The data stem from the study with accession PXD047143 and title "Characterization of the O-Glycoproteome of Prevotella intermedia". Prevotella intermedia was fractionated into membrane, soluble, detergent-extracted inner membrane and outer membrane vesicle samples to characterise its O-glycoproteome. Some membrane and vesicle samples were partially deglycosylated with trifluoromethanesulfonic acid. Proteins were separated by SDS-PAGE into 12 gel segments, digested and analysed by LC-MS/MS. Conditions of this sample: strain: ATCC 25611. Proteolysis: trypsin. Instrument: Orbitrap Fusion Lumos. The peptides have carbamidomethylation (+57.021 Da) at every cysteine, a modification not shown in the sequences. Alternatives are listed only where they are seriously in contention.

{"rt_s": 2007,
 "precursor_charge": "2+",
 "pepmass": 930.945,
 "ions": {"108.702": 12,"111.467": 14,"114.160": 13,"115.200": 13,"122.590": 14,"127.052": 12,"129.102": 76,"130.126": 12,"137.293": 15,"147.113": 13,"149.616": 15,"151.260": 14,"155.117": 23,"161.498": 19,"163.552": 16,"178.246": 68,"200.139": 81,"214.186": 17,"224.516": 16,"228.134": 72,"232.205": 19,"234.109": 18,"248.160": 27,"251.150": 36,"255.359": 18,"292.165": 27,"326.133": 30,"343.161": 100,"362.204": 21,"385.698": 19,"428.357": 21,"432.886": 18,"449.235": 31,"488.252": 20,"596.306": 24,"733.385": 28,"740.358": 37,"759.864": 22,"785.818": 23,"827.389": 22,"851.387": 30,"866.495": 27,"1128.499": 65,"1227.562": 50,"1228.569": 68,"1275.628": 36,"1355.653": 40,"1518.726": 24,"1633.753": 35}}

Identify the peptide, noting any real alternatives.
NIDYKVEMQGSFSNTK
Match confidence: almost certain

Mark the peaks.
mz,ion
129.102,y1-H2O+
147.113,y1+
200.139,a2+
228.134,b2+
248.160,y2+
292.165,internal-YK
326.133,b3-NH3+
343.161,b3+
362.204,y3+
449.235,y4+
488.252,internal-KVEM
596.306,y5+
733.385,b6+
740.358,y7+
759.864,y13++
851.387,y8-NH3+
1128.499,y10+
1227.562,y11+
1228.569,y11+ isotope
1355.653,y12+
1518.726,y13+
1633.753,y14+